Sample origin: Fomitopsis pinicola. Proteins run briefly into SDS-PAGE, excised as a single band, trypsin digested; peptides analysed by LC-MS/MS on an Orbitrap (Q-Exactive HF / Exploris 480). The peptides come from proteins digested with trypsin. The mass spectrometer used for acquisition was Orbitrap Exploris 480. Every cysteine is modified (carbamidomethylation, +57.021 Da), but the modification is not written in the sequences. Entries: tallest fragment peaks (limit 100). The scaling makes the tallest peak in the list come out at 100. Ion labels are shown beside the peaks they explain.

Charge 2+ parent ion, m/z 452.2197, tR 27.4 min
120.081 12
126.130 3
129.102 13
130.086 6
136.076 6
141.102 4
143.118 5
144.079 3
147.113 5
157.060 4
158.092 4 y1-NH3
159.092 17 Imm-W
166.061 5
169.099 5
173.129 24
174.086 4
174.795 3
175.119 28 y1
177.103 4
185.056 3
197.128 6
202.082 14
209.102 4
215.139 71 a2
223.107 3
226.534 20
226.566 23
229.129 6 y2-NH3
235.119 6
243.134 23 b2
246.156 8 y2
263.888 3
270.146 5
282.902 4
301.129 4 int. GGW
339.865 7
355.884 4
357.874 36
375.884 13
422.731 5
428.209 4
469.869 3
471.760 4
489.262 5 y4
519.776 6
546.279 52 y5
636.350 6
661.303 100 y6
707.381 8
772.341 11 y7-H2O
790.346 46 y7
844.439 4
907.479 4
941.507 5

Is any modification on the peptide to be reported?
Negative.

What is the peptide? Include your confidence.
LEDGGWAR
Confidence: 0.99
Other possibilities: none in contention

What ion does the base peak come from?
The peak at m/z 661.303 comes from y6, that is, the last 6 residues (DGGWAR), charge 1+.

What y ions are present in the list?
y1, y2, y4, y5, y6 and y7.

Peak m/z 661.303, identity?
The peak at m/z 661.303 comes from y6, that is, the last 6 residues (DGGWAR), charge 1+.

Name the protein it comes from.
Bicupin oxalate decarboxylase/oxidase (FOMPIDRAFT_130834, S8DYG2, Fomitopsis schrenkii), residues 53 to 60 (shared; other genes: 1).